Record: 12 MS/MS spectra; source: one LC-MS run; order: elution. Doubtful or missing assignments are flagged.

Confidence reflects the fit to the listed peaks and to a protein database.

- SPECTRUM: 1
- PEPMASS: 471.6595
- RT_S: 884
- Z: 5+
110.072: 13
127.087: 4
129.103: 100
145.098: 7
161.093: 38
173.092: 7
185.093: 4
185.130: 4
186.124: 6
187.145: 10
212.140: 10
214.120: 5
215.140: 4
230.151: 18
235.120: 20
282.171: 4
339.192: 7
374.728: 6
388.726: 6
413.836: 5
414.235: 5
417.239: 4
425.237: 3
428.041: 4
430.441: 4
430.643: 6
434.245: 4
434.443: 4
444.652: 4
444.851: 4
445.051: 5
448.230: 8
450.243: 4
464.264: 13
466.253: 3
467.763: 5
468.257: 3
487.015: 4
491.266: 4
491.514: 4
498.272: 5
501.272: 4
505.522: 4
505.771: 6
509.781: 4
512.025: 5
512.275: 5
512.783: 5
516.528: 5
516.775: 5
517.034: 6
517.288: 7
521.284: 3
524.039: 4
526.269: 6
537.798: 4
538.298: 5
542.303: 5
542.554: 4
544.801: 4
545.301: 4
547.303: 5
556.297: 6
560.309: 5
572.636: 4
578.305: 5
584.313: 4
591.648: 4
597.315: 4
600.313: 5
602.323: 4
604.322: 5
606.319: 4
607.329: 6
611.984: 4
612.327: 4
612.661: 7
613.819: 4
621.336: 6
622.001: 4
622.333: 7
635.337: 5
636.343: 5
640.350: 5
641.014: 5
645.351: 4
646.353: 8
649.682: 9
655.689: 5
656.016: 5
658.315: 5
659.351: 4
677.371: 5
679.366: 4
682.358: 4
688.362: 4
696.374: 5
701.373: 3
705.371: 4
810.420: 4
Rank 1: TKPHVNVGTIGHVDHGKTTLTAA - probable
Matched intensity: 25%
Specificity: one end was not made by the enzyme
Ions assigned:
y2+ +AA 161.093
y9++ 450.243
b2+ +TK 230.151
b4+ +PH 464.264
b5++ +V 282.171
b6+ +N 677.371
b6++ 339.192
b7++ +V 388.726
b8++ +G 417.239
b9++ +T 467.763
b12++ +IGH 621.336
b2-H2O+ 212.140
b6-H2O+ 659.351
b12-H2O++ 612.327
precursor-NH3^5 468.257
int PHVN 448.230
int PHVNV 547.303
int PHVNVG 604.322
Imm-H 110.072

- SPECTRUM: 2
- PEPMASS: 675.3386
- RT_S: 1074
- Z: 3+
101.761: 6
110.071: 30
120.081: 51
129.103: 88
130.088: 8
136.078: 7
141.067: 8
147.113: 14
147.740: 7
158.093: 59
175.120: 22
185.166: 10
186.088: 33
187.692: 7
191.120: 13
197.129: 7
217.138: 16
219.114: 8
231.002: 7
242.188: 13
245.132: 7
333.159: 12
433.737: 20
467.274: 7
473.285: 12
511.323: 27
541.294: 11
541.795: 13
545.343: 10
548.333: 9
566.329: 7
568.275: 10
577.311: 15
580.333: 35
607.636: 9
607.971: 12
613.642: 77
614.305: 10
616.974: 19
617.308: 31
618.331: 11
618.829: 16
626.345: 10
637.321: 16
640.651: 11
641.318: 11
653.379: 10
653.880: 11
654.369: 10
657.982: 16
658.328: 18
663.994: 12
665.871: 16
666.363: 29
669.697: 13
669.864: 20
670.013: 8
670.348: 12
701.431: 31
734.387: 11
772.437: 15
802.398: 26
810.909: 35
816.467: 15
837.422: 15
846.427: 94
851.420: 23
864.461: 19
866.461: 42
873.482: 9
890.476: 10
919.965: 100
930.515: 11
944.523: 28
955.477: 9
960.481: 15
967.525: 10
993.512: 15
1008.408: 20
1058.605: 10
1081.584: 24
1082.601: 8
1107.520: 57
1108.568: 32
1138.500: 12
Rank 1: NAFAH(+15.99)ESGIHQDGVLKER - probable
Matched intensity: 44%
Ions assigned:
y1+ +R 175.120
y4+ +LKE 545.343
y6+ +GV 701.431
y7+ +D 816.467
y8+ +Q 944.523
y9+ +H 1081.584
y9++ 541.294
y11++ +GI 626.345
y12++ +S 669.864
y13++ +E 734.387
y14++ +H(+15.99) 810.909
y15++ +A 846.427
y16++ +F 919.965
y16+++ 613.642
y17++ +A 955.477
y17+++ 637.321
b2+ +NA 186.088
b3+ +F 333.159
y14-NH3++ 802.398
y15-H2O++ 837.422
a2+ 158.093
Imm-H 110.071
Imm-F 120.081
y9++ 13C 541.795

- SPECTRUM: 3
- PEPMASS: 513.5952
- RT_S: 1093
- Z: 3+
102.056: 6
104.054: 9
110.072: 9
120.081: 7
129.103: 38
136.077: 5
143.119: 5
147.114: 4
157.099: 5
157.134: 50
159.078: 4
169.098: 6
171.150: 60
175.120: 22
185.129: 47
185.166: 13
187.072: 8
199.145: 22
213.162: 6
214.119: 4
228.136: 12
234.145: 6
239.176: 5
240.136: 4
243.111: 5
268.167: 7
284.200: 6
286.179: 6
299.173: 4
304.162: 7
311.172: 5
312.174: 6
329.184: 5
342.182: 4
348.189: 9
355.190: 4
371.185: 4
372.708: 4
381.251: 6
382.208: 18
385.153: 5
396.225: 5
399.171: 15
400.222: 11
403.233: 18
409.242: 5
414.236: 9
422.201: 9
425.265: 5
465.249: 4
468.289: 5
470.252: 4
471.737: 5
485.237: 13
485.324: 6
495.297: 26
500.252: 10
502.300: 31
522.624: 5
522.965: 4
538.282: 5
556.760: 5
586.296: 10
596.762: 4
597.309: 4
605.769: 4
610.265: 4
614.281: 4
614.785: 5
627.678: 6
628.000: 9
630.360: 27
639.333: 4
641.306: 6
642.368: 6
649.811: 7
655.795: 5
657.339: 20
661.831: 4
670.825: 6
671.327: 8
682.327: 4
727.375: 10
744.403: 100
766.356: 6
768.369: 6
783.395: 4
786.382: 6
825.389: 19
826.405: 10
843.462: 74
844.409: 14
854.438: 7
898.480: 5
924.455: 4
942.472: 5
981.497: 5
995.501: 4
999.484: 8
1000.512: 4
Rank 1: VVIN(-17.03)MGVGEATHNSK - favoured
Ions assigned:
y1+ +K 147.114
y2+ +S 234.145
y3+ +N 348.189
y5+ +TH 586.296
y6+ +A 657.339
y7+ +E 786.382
y8++ +G 422.201
y9+ +V 942.472
y9++ 471.737
y10+ +G 999.484
y10++ 500.252
y12++ +N(-17.03)M 614.281
y13++ +I 670.825
b2+ +VV 199.145
b4+ +IN(-17.03) 409.242
b6+ +MG 597.309
y1-H2O+ 129.103
y6-H2O+ 639.333
y7-H2O+ 768.369
y8-H2O+ 825.389
y9-H2O+ 924.455
y11-H2O++ 556.760
y12-NH3++ 605.769
a2+ 171.150
a4+ 381.251
int GVG 214.119
int N(-17.03)MGV 385.153
int IN(-17.03)MG 399.171
Imm-E 102.056
Imm-M 104.054
Imm-H 110.072
y12++ 13C 614.785
y13++ 13C 671.327

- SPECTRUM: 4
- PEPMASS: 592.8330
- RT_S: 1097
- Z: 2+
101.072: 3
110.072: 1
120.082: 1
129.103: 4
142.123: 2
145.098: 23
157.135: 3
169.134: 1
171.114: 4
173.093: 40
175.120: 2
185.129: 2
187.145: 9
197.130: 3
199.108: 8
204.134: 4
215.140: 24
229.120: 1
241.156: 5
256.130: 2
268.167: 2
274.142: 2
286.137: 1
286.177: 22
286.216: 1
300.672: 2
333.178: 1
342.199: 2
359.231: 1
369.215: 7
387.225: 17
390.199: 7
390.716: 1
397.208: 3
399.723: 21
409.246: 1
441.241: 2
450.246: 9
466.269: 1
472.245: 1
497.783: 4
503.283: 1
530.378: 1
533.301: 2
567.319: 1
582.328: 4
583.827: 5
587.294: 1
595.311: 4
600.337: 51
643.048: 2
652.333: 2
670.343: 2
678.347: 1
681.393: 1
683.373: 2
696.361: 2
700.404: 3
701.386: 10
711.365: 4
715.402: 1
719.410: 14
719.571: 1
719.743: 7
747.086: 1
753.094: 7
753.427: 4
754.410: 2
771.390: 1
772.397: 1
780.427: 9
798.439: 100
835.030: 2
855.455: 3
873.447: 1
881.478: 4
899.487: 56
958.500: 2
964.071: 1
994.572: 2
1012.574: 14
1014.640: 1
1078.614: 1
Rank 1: TAITPTPLGEGK - secure
Matched intensity: 83%
Specificity: one end was not made by the enzyme
Ions assigned:
y2+ +GK 204.134
y3+ +E 333.178
y4+ +G 390.199
y5+ +L 503.283
y6+ +P 600.337
y6++ 300.672
y7+ +T 701.386
y8+ +P 798.439
y8++ 399.723
y9+ +T 899.487
y9++ 450.246
y10+ +I 1012.574
b2+ +TA 173.093
b3+ +I 286.177
b4+ +T 387.225
y1-H2O+ 129.103
y6-H2O+ 582.328
y7-H2O+ 683.373
y8-H2O+ 780.427
y8-H2O++ 390.716
y9-H2O+ 881.478
y9-H2O++ 441.241
y10-H2O++ 497.783
y11-H2O++ 533.301
b3-H2O+ 268.167
b4-H2O+ 369.215
b5-H2O+ 466.269
b6-H2O+ 567.319
a2+ 145.098
a4+ 359.231
precursor-H2O++ 583.827
int AI-CO 157.135
int LG 171.114
int AI 185.129
int IT-CO 187.145
int IT-H2O 197.130
int TP 199.108
int IT 215.140
int TPTP 397.208
int PTPL 409.246
int PTPLGE 595.311

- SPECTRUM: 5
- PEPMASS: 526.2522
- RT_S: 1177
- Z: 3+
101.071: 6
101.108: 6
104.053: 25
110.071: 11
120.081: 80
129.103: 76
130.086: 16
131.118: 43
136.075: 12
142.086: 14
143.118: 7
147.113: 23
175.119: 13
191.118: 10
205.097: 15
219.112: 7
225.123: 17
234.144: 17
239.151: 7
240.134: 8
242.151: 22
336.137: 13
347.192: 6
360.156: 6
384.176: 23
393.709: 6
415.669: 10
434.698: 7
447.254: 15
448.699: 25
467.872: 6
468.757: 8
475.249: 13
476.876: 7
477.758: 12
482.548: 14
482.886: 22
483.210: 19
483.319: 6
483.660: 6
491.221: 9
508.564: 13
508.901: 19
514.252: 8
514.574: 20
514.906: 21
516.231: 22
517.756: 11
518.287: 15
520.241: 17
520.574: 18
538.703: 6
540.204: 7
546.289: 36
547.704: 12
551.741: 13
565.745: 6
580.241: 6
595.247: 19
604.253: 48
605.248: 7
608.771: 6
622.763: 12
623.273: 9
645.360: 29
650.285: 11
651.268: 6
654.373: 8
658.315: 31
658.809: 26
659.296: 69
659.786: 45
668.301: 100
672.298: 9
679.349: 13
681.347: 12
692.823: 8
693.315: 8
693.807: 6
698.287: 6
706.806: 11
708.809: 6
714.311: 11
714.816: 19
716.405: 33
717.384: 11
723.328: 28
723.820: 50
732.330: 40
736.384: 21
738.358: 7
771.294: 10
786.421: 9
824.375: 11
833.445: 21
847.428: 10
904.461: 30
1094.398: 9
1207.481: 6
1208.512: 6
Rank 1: LQKIMDEYAGGVSK with a calcium ion in place of two protons (+37.947 Da) (unlocalised) - probable
Ions assigned:
y1+ +K 147.113
y2+ +S 234.144
y5+ +GGV 447.254
y6+ +A 518.287
y7+ +Y 681.347
y10+ +MD(+37.95)E 1094.398
y10++ 547.704
y11+ +I 1207.481
y11++ 604.253
y12++ +K 668.301
y13++ +Q 732.330
b2+ +LQ 242.151
b6++ 384.176
b7++ +E 448.699
b9++ +YA 565.745
b11++ +GG 622.763
b12++ +V 672.298
y1-H2O+ 129.103
y1-NH3+ 130.086
y10-H2O++ 538.703
y11-H2O++ 595.247
y12-H2O++ 659.296
y12-NH3++ 659.786
y13-H2O++ 723.328
y13-NH3++ 723.820
b2-NH3+ 225.123
b13-H2O++ 706.806
precursor-H2O+++ 520.241
precursor-NH3+++ 520.574
Imm-Q 101.071
Imm-K 101.108
Imm-M 104.053
Imm-Y 136.075

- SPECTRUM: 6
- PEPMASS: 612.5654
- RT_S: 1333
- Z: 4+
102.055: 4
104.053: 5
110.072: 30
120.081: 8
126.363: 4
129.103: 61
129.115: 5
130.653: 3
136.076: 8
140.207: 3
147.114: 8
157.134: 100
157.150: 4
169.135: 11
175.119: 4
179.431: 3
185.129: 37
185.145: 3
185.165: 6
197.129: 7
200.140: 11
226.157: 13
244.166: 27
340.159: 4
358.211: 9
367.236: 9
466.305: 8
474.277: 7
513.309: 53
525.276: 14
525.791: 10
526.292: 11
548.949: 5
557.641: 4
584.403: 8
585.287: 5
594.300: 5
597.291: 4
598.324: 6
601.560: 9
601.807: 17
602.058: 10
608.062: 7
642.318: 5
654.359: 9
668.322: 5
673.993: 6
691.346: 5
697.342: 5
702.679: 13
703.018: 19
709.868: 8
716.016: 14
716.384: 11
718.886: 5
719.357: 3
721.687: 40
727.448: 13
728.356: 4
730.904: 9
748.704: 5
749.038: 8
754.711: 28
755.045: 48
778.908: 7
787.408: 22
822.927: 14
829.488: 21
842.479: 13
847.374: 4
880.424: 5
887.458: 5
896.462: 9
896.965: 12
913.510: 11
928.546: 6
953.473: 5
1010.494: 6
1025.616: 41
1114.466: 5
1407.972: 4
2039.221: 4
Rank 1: AIVGSN(-17.03)MFAHESGIHADGALKNPK - outside chance
Ions assigned:
y1+ +K 147.114
y2+ +P 244.166
y3+ +N 358.211
y7+ 727.448
y8+ +D 842.479
y9+ +A 913.510
y10++ +H 525.791
y13++ +SGI 654.359
y14++ +E 718.886
y15++ +H 787.408
y16++ +A 822.927
y16+++ 548.949
y17++ +F 896.462
y19++ +N(-17.03)M 1010.494
y19+++ 673.993
y20+++ +S 703.018
y22+++ +VG 755.045
b2+ +AI 185.129
b6+ 525.276
b21+++ 697.342
y1-H2O+ 129.103
y2-H2O+ 226.157
y14-H2O++ 709.868
y15-NH3++ 778.908
y17-H2O++ 887.458
y18-NH3++ 953.473
a2+ 157.134
precursor-H2O++++ 608.062
Imm-E 102.055
Imm-M 104.053
Imm-H 110.072
Imm-F 120.081
y10++ 13C 526.292
y17++ 13C 896.965

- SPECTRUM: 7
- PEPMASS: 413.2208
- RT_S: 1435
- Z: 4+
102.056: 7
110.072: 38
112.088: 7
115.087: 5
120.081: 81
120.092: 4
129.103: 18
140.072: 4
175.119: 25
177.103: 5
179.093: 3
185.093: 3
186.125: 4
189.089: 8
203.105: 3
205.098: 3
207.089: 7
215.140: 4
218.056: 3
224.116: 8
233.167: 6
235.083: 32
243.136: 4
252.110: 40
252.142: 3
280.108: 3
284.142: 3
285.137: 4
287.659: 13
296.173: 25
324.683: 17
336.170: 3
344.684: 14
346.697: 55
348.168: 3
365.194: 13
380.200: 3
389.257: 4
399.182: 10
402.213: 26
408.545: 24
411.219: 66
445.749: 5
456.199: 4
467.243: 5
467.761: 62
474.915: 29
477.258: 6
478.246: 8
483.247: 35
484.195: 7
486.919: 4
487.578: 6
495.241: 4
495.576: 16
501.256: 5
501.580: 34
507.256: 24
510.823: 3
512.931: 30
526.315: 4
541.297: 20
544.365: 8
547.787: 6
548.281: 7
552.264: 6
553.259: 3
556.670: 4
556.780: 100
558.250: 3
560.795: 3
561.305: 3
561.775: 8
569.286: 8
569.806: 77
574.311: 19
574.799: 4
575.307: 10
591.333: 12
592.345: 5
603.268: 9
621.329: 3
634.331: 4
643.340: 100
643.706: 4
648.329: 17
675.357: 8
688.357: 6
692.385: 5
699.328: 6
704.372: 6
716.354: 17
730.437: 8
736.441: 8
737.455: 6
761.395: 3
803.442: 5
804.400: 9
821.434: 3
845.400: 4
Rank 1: no confident match

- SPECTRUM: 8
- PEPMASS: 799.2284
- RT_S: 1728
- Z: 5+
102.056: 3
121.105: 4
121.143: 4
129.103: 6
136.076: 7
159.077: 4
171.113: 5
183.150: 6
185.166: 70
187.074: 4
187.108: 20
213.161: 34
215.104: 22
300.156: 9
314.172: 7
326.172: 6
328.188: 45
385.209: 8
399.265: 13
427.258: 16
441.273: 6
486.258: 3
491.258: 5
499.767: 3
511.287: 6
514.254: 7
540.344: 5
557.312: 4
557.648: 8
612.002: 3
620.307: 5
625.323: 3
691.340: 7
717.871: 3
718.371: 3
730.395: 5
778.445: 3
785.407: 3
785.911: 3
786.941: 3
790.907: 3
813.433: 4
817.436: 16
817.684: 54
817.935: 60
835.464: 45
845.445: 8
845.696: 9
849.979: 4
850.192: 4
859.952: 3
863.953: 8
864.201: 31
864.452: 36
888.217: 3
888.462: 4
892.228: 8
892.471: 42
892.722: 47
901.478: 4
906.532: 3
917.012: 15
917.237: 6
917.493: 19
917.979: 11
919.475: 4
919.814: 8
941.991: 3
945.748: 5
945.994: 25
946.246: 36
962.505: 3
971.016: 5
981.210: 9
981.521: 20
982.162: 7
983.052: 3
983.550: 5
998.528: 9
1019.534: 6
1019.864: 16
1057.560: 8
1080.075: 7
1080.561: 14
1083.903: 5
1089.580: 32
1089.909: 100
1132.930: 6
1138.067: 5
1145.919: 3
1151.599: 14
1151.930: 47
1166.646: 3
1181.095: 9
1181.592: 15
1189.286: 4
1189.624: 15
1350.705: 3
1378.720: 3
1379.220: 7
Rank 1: unassigned

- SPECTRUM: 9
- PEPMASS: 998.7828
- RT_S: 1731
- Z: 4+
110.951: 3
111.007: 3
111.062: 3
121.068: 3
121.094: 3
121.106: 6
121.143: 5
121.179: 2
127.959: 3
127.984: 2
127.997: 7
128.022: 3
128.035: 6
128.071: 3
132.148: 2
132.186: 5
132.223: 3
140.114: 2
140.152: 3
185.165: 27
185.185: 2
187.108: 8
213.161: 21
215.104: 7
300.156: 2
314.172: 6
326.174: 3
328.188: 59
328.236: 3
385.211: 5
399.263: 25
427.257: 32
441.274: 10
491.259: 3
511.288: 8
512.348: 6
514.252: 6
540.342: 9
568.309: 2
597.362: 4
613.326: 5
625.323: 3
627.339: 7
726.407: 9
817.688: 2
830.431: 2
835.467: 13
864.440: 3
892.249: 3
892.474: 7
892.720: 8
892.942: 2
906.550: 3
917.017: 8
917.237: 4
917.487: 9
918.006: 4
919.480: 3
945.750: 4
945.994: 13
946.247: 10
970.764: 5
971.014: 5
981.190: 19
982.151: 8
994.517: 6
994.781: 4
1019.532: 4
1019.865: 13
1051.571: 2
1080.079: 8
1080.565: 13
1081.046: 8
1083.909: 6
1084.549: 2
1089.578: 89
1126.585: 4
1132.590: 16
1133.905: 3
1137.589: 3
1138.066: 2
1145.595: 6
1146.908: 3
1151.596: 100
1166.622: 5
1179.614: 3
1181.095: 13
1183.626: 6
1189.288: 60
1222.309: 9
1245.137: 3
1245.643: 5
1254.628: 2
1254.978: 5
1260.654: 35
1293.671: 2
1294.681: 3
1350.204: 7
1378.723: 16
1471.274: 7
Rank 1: no confident match

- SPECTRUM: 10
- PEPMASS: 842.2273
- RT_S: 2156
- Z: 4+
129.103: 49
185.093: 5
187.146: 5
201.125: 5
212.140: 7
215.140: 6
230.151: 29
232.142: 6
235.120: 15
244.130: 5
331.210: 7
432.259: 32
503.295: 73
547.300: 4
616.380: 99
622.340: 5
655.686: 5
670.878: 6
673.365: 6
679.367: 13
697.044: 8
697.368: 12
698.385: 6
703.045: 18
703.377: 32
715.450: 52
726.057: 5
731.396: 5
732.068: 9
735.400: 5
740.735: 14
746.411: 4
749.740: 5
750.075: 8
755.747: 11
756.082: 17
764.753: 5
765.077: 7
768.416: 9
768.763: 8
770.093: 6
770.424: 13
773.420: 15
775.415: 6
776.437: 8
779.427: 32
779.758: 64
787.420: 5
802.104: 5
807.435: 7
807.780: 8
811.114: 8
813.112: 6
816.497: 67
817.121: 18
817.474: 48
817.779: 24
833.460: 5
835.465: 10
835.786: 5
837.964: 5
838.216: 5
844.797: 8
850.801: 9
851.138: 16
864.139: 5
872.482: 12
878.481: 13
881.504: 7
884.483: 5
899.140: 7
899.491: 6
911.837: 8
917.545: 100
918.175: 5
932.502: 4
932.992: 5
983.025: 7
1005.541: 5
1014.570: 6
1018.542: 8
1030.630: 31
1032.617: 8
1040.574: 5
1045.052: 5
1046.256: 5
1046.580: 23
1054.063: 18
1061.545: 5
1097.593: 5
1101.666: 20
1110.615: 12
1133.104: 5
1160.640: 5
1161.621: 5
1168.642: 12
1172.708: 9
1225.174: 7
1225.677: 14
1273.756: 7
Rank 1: TKPHVNVGTIGHVDHGKTTLTAAITTVLAT(+27.99)VGK - outside chance
Ions assigned:
y5+ 503.295
y6+ +L 616.380
y7+ +V 715.450
y8+ +T 816.497
y9+ +T 917.545
y10+ +I 1030.630
y11+ +A 1101.666
y12+ +A 1172.708
y13+ +T 1273.756
y26+++ 864.139
y31+++ 1046.256
b2+ +TK 230.151
b7+ 776.437
b8+ +G 833.460
b13++ 670.878
b20+++ 698.385
b21++ +T 1097.593
b21+++ 732.068
b22++ +A 1133.104
b22+++ 755.747
b23++ +A 1168.642
b23+++ 779.427
b24++ +I 1225.174
b24+++ 817.121
b25+++ +T 850.801
b26+++ +T 884.483
y1-H2O+ 129.103
b2-H2O+ 212.140
precursor-NH3++++ 837.964
int TAA 244.130
int PHVNV 547.300
b22+++ 13C 756.082
b23+++ 13C 779.758
precursor-NH3++++ 13C 838.216
b25+++ 13C 851.138
b24++ 13C 1225.677

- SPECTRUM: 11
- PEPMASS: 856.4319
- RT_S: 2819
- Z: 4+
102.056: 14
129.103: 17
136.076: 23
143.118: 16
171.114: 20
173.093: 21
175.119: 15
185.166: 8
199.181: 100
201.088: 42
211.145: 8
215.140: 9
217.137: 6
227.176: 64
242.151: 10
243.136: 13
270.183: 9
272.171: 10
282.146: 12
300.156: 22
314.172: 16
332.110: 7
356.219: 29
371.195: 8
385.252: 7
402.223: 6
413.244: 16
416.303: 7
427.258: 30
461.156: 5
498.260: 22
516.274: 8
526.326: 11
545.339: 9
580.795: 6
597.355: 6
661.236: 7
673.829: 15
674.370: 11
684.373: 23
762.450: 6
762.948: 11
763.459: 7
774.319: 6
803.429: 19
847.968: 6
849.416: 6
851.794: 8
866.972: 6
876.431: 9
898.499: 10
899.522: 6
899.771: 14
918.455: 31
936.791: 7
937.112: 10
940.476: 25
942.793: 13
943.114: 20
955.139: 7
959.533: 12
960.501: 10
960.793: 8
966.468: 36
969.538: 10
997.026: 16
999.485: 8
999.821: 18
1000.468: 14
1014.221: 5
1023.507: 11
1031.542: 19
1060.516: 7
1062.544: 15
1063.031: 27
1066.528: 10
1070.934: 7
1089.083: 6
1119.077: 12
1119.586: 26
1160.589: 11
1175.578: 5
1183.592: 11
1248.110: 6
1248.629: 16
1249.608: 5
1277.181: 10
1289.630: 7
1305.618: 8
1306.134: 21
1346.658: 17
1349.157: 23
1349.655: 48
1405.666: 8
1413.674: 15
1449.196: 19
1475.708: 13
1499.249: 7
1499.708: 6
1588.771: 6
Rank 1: LLEAVAESDEELMIKYLEGE(+14.02)ELTEEEIKR - uncertain; LLEAVAESDEELMIKYLEGEE(+14.02)LTEEEIKR - uncertain
Ions assigned for the first candidate:
y1+ +R 175.119
y3+ +IK 416.303
y4+ +E 545.339
y6+ +EE 803.429
y6++ 402.223
y11+ 1346.658
y12+ +E 1475.708
y14++ +YL 876.431
y15++ +K 940.476
y16++ +I 997.026
y17++ +M 1062.544
y18++ +L 1119.077
y19++ +E 1183.592
y20++ +E 1248.110
y22++ +SD 1349.157
y22+++ 899.771
y23++ +E 1413.674
y23+++ 942.793
y24++ +A 1449.196
y24+++ 966.468
y25+++ +V 999.485
b2+ +LL 227.176
b3+ +E 356.219
b4+ +A 427.258
b5+ +V 526.326
b6+ +A 597.355
a2+ 199.181
int EAV-H2O 282.146
int EAV 300.156
int LEA 314.172
int ESD 332.110
Imm-E 102.056
Imm-Y 136.076
y25+++ 13C 999.821
y18++ 13C 1119.586
y22++ 13C 1349.655

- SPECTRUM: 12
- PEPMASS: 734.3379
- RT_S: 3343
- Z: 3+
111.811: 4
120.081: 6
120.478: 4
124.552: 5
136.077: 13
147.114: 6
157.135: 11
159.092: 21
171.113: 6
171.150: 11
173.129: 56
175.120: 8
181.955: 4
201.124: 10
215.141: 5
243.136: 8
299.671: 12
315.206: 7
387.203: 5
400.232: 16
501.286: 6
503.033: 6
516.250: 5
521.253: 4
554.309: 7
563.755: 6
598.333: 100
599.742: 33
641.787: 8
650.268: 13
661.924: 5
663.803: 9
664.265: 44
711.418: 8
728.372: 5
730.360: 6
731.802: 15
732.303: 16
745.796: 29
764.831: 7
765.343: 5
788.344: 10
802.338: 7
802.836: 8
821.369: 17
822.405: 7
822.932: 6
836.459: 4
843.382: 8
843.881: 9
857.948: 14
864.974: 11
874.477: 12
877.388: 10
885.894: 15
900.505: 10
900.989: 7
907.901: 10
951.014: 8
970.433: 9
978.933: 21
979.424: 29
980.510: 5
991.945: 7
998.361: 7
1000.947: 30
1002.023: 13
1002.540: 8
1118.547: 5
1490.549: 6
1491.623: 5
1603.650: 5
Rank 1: SIWELMDAVDEYIPTPQR, carrying a calcium ion in place of two protons (+37.947 Da) at an undetermined site - probable
Ions assigned:
y1+ +R 175.120
y3+ +PQ 400.232
y4+ +T 501.286
y5+ +P 598.333
y5++ 299.671
y6+ +I 711.418
y7+ +Y 874.477
y11++ 663.803
y14++ +LMD 843.382
y15++ +E 907.901
y16++ +W 1000.947
b2+ +SI 201.124
b3+ +W 387.203
b4+ +E 516.250
b13+ 1603.650
y16-H2O++ 991.945
a2+ 173.129
Imm-Y 136.077
Imm-W 159.092
y14++ 13C 843.881

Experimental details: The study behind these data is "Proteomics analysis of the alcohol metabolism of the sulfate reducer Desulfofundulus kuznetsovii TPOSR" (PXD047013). Species sampled: Desulfofundulus sp. TPOSR. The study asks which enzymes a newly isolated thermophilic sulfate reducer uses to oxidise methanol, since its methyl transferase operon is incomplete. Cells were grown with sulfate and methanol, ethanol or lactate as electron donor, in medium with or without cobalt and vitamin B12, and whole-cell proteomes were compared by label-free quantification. The sample: strain: TPOSR (DSM 110707); genome: GCF_011393055.1; material: cells; treatment: lactate (20 mM) as electron donor; time: mid-exponential phase. Peptides were produced with trypsin as the protease. MS2 spectra: HCD, acquired on Orbitrap Exploris 480.